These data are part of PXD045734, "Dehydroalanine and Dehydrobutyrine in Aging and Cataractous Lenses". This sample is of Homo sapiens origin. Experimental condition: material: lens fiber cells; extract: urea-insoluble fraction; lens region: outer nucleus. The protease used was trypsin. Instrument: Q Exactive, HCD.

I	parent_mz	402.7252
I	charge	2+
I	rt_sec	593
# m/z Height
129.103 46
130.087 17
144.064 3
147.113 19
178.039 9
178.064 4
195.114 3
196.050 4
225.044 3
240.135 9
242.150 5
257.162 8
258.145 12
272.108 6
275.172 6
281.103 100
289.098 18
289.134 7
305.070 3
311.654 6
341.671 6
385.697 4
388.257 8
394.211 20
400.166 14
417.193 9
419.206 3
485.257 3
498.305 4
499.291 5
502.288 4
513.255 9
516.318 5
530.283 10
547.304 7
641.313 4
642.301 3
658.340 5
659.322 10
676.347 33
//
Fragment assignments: 147.11 (y1), 275.17 (y3), 388.26 (y4), 516.32 (y5), 676.35 (y6), 289.13 (b2), 417.19 (b3), 530.28 (b4), 658.34 (b6), 129.10 (y1-18), 130.09 (y1-17), 257.16 (y3-18), 258.15 (y3-17), 499.29 (y5-17), 659.32 (y6-17), 272.11 (b2-17), 400.17 (b3-17), 513.26 (b4-17), 641.31 (b6-17), 394.21 (precursor-17(2+)), 242.15 (int QI), 289.10 (int C[+57.0215]Q)
Ranked matches:
- KC[+57.0215]QIAGK	low
- KC[+57.0215]IQAGK	very low